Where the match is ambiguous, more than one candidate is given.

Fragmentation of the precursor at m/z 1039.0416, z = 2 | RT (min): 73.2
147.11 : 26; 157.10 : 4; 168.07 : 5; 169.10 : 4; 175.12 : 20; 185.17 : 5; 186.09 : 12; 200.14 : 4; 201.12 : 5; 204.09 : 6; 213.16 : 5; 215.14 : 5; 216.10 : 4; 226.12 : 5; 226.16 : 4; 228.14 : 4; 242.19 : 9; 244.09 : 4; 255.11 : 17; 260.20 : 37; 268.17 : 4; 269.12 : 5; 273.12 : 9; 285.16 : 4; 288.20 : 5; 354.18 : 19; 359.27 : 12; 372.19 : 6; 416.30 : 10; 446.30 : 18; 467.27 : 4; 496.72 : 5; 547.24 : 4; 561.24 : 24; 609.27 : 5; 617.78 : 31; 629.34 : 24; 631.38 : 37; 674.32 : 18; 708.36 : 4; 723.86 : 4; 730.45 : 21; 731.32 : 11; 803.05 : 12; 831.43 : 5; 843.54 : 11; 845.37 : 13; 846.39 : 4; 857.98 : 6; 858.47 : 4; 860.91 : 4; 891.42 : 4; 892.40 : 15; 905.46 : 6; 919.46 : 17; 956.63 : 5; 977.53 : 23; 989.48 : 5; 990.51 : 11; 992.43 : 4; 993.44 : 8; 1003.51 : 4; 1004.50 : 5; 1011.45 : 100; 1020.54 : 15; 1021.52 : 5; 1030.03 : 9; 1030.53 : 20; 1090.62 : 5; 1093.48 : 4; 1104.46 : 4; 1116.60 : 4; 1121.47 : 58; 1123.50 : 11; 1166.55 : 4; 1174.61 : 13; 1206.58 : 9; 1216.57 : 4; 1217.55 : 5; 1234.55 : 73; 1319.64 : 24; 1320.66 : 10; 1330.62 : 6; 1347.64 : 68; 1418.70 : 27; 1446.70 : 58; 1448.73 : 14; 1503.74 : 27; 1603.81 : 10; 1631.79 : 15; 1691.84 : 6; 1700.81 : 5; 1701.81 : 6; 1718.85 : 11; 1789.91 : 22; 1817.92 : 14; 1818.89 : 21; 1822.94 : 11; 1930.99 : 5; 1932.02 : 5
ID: RGEMQENFEIIVGQSVLK
Est. probability: 0.99
Elemental formula: C90H149N25O29S | Explained intensity: 58% | Bonds covered: 12 of 17 | Protein match: Elongation factor EFG domain-containing protein (DPMN_107684, A0A9D4QL98) | Residues: 35-52 | Organism: Dreissena polymorpha | Residues whose order the peaks leave open: R1-E6
Ions assigned: 147.11: y1, 157.10: internal-VG, 185.17: internal-IV-CO, 186.09: internal-GQ, 213.16: internal-IV, 216.10: internal-QS, 242.19: y2-H2O, 244.09: internal-EN, 255.11: internal-GQS-H2O, 260.20: y2, 273.12: internal-GQS, 285.16: internal-VGQ, 359.27: y3, 372.19: internal-VGQS, 446.30: y4, 561.24: b9++, 609.27: b10-NH3++, 617.78: b10++, 631.38: y6, 674.32: b11++, 723.86: b12++, 730.45: y7, 731.32: b6, 843.54: y8, 845.37: b7, 956.63: y9, 992.43: b8, 1030.03: precursor-H2O++, 1030.53: precursor-NH3++, 1093.48: a9, 1121.47: b9, 1234.55: b10, 1319.64: a11, 1330.62: b11-NH3, 1347.64: b11, 1418.70: a12, 1446.70: b12, 1503.74: b13, 1631.79: b14, 1700.81: b15-H2O, 1701.81: b15-NH3, 1817.92: b16, 1930.99: b17

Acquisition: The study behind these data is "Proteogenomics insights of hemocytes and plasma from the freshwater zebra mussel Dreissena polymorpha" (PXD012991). Sample species: Dreissena polymorpha. Proteogenomic study of zebra mussel hemolymph combining RNA-seq-derived protein databases with shotgun proteomics to discover immune proteins in hemocytes and plasma. Four hemolymph-derived protein samples were analysed. Proteins were subjected to digestion with trypsin. Acquired on Q Exactive.